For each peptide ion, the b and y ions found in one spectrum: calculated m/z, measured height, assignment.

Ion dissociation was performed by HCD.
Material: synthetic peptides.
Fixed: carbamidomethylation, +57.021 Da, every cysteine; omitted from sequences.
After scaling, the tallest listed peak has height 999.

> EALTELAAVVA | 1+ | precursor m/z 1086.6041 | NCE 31
201.087: 418 "b2"
314.171: 683 "b3"
415.219: 866 "b4"
544.261: 775 "b5"
657.345: 754 "b6"
728.383: 856 "b7"
799.420: 999 "b8"

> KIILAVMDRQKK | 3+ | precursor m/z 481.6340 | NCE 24
147.113: 122 "y1"
242.186: 61 "b2"
280.187: 61 "y4++"
355.270: 41 "b3"
468.354: 20 "b4"
488.274: 82 "y8++"
539.392: 20 "b5"
544.816: 224 "y9++"
601.358: 999 "y10++"
648.895: 224 "b11++"
657.900: 897 "y11++"

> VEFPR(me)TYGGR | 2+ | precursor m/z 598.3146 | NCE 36
175.119: 100 "y1"
229.118: 559 "b2"
289.162: 20 "y3"
376.187: 50 "b3"
410.725: 170 "y7++"
452.225: 50 "y4"
484.259: 999 "y8++"
548.780: 50 "y9++"
553.273: 180 "y5"
907.467: 20 "b7"
1021.510: 60 "b9"

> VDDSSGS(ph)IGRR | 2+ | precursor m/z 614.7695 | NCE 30
175.119: 519 "y1"
215.103: 300 "b2"
330.130: 270 "b3"
388.242: 370 "y3"
450.208: 719 "y8++"
501.326: 300 "y4"
507.722: 999 "y9++"
565.235: 440 "y10++"
668.324: 170 "y5"
725.345: 130 "y6"
812.377: 150 "y7"
899.409: 240 "y8"
1014.436: 240 "y9"
1054.420: 130 "b10"

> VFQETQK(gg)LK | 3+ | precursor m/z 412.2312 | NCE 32
147.113: 739 "y1"
247.144: 380 "b2"
260.197: 699 "y2"
375.203: 140 "b3"
502.335: 999 "y3"
504.245: 80 "b4"
630.393: 180 "y4"
731.441: 380 "y5"
860.484: 549 "y6"

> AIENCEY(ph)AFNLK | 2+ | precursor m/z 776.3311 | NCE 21
147.113: 70 "y1"
185.128: 200 "b2"
260.197: 60 "y2"
314.171: 90 "b3"
374.240: 100 "y3"
428.214: 80 "b4"
521.308: 60 "y4"
592.345: 70 "y5"
619.749: 390 "y9++"
684.271: 999 "y10++"
740.813: 190 "y11++"
835.375: 320 "y6"
960.317: 70 "b7"
964.418: 310 "y7"
1124.448: 290 "y8"
1178.422: 70 "b9"
1238.491: 300 "y9"
1367.534: 90 "y10"

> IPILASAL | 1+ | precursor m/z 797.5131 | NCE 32
203.139: 20 "y2"
211.144: 629 "b2"
290.171: 50 "y3"
324.228: 999 "b3"
437.312: 320 "b4"
474.292: 60 "y5"
508.349: 240 "b5"
595.381: 90 "b6"
666.419: 120 "b7"
684.429: 150 "y7"

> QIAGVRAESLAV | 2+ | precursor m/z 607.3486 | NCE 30
118.086: 450 "y1"
189.123: 849 "y2"
242.150: 400 "b2"
313.187: 120 "b3"
370.208: 60 "b4"
456.749: 330 "b9++"
513.291: 200 "b10++"
548.809: 120 "b11++"
589.319: 60 "y6"
696.415: 50 "b7"
745.420: 120 "y7"
825.458: 240 "b8"
901.510: 440 "y9"
912.490: 769 "b9"
972.547: 360 "y10"
1025.574: 999 "b10"
1096.611: 470 "b11"

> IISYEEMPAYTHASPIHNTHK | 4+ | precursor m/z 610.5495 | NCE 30
147.113: 50 "y1"
227.175: 260 "b2"
284.172: 40 "y2"
314.207: 50 "b3"
318.664: 20 "y5++"
385.219: 20 "y3"
499.262: 20 "y4"
525.267: 160 "y14+++"
568.947: 20 "y15+++"
571.297: 50 "y10++"
621.821: 70 "y11++"
636.321: 70 "y5"
703.352: 100 "y12++"
738.871: 60 "y13++"
787.397: 999 "y14++"
846.458: 90 "y7"
852.917: 190 "y15++"
917.439: 220 "y16++"
933.490: 100 "y8"
981.960: 270 "y17++"
1004.527: 100 "y9"
1141.586: 60 "y10"
1242.634: 20 "y11"